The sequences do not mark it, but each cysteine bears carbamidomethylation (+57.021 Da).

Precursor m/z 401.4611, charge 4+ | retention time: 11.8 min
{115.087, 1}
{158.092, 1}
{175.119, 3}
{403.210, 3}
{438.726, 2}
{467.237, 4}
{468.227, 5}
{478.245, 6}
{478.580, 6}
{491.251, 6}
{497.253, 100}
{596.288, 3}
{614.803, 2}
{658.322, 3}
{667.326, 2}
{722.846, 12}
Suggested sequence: not identified

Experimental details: Species sampled: Nezara viridula. Recorded for this sample: material: salivary glands; sex and stage: mature female; extract: soluble protein extract, trypsin digest. Proteolysis: trypsin. MS/MS acquired on Q Exactive Plus.